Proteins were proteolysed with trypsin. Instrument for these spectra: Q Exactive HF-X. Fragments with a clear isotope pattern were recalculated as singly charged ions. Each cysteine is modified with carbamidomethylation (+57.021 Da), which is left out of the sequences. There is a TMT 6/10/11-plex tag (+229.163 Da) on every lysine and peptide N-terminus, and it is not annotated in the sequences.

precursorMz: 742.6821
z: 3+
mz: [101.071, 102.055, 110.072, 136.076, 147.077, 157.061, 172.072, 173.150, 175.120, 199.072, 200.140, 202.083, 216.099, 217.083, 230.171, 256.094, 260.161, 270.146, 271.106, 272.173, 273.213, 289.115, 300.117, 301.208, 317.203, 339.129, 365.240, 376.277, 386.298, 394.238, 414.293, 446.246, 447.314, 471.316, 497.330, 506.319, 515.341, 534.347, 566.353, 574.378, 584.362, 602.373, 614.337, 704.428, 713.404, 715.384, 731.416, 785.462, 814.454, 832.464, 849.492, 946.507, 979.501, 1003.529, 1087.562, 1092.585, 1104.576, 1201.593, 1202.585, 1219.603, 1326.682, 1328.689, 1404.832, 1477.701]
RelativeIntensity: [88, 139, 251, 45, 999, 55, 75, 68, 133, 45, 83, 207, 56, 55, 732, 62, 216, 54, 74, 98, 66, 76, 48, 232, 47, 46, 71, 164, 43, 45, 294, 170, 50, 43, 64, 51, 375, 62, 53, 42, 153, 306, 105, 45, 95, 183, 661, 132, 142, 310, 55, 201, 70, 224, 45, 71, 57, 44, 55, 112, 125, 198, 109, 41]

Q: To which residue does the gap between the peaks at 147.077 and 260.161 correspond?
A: Difference 113.084, in line with leucine or isoleucine (L/I) (residue mass 113.084).

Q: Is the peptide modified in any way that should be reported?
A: Negative.

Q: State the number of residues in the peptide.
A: It contains 20 residues.

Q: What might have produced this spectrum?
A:
1. ALTSETNGTDSNGSNSSNIQ: secure

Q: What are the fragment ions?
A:
101.071: imm Q
102.055: imm E
147.077: y1
172.072: internal NG
199.072: internal SE-H2O
202.083: internal SN
216.099: internal TN
217.083: internal SE
230.171: whole tag
260.161: y2
271.106: internal SNS-H2O
273.213: a1
289.115: internal SNS
301.208: b1
386.298: a2
414.293: b2
497.330: b3-H2O
515.341: b3
574.378: a4
584.362: b4-H2O
602.373: b4
713.404: b5-H2O
731.416: b5
814.454: b6-H2O
832.464: b6
946.507: b7
1003.529: b8
1104.576: b9
1201.593: b10-H2O
1202.585: b10-NH3
1219.603: b10
1477.701: b13

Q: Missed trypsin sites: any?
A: The peptide contains none.

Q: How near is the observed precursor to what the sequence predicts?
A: -0.1 ppm, based on a calculated m/z of 742.6822.

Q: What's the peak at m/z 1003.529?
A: m/z 1003.529 is due to b8, that is, the first 8 residues (ALTSETNG), charge 1+.